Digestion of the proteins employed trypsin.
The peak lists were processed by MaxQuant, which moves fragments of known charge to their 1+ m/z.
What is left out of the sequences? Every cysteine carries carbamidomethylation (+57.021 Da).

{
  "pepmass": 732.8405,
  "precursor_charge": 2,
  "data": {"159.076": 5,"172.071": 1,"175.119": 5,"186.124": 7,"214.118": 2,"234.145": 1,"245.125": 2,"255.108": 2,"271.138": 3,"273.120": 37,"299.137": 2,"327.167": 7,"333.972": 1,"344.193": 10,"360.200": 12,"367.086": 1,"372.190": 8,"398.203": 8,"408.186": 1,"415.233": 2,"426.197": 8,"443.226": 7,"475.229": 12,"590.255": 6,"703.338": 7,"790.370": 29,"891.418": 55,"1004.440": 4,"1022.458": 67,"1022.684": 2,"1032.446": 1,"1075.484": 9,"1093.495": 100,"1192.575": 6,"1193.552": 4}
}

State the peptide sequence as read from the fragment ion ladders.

The neutral mass calculated from the precursor m/z 732.8405 and charge 2+ is 1463.666 Da.

y-ion ladder, read starting at the C-terminus, from H2O plus a proton (19.018):
y1 175.119: +156.101 = R
y3 360.200: +185.081 = maybe A + N, or G + Q; order not shown
y4 475.229: +115.029 = D
y5 590.255: +115.026 = D
y6 703.338: +113.083 = L/I
y7 790.370: +87.032 = S
y8 891.418: +101.048 = T
y9 1022.458: +131.040 = M
y10 1093.495: +71.037 = A
y11 1192.575: +99.080 = V
Step from the final y ion to the whole peptide (MH+): 272.10 = residues left unassigned

Beginning at a proton (1.007), read the b ions from the N-terminus:
b2 159.076: +158.069 = maybe A + S, or G + T; order not shown
b3 273.120: +114.044 = N
b4 372.190: +99.070 = V
b5 443.226: +71.036 = A

These steps get as far as {158.069}NVAMTSLDD{185.081}R, leaving the gaps open. I and L are not distinguished.

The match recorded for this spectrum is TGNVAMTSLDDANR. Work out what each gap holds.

158.069: TG, 158.069 by calculation
185.081: AN, 185.080 by calculation
The whole peptide comes to 1463.667 Da, against 1463.666 measured.

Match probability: 0.99
Marked peaks:
y10	1093.495
y9	1022.458
y8	891.418
b3	273.120
y7	790.370
y3	360.200
y4	475.229
a4	344.193
y10-H2O	1075.484
b4	372.190
b5-NH3	426.197
b5	443.226
y6	703.338
NV-CO internal	186.124
y11	1192.575
y5	590.255
b2	159.076
y1	175.119
y9-H2O	1004.440
NV internal	214.118
a5	415.233
a3	245.125
b3-H2O	255.108
GN internal	172.071